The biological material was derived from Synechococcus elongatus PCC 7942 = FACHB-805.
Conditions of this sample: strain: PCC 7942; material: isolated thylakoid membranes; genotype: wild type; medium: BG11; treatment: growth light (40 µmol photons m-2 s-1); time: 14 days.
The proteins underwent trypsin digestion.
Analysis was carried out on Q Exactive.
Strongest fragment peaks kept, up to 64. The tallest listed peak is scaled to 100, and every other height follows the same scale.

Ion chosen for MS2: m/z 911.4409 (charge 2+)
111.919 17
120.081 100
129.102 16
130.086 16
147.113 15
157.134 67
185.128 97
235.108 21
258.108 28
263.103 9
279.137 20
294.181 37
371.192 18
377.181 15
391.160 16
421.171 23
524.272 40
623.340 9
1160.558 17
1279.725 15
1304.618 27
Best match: IAADFGSFENFVTEFK
Probability correct: 0.99
PTMs: none
Elemental formula: C86H120N18O26
Matched intensity: 89%
Backbone bonds with an ion: 8 of 15
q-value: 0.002
Neutral mass: 1820.867 Da
Fragment annotation:
- 120.081: imm(F)
- 185.128: b2
- 157.134: a2
- 524.272: y4
- 294.181: y2
- 258.108: int. AAD
- 1304.618: y11
- 421.171: int. GSFE
- 235.108: int. SF
- 371.192: b4
- 1160.558: y9
- 129.102: y1-H2O
- 391.160: int. FEN
- 130.086: y1-NH3
- 147.113: y1
- 623.340: y5
- 263.103: int. DF